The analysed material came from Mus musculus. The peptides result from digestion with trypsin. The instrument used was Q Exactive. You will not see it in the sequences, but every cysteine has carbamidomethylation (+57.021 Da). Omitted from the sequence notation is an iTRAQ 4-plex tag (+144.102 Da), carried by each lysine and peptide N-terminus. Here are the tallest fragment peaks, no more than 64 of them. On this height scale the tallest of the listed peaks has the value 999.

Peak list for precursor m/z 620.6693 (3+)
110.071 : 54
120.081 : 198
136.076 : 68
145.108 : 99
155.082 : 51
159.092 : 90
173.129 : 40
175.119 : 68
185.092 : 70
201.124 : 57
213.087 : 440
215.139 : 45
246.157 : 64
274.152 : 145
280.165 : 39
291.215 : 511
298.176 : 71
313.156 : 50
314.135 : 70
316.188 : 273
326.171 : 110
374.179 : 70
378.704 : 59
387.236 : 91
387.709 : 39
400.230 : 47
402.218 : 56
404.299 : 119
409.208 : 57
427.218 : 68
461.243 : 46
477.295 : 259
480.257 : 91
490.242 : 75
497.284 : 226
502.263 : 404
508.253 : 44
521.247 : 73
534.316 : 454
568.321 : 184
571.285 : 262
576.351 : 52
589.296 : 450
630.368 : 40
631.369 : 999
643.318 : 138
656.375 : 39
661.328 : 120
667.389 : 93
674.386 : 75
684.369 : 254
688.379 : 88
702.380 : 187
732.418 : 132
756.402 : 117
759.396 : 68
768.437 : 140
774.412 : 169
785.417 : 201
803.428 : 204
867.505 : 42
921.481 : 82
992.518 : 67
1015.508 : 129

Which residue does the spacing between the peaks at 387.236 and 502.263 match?
The step is 115.027; aspartate (D) has residue mass 115.027 and matches it.

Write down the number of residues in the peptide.
It has 14 residues.

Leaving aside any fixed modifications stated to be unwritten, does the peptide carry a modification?
No, nothing to report.

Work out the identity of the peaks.
291.215 is y_1 +K | 477.295 is y_2 +W | 534.316 is y_3 +G | 631.369 is y_4 +P | 316.188 is y_4++ | 732.418 is y_5 +T | 274.152 is b_1 +E | 387.236 is b_2 +L | 502.263 is b_3 +D | 589.296 is b_4 +S | 702.380 is b_5 +I | 803.428 is b_6 +T | 1015.508 is b_8 +PD | 571.285 is b_4-H2O | 684.369 is b_5-H2O | 785.417 is b_6-H2O | 246.157 is a_1 | 674.386 is a_5 | 155.082 is PG internal | 173.129 is SI-CO internal | 185.092 is PD-CO internal | 201.124 is SI internal | 213.087 is PD internal | 215.139 is IT internal | 314.135 is TPD internal | 326.171 is PDI internal | 427.218 is ITPD internal | 159.092 is imm. W | 145.108 is tag ion

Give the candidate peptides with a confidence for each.
ELDSITPDITPGWK
Est. probability: 99%

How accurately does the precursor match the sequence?
The theoretical m/z is 620.6713, which gives an error of -3.2 ppm.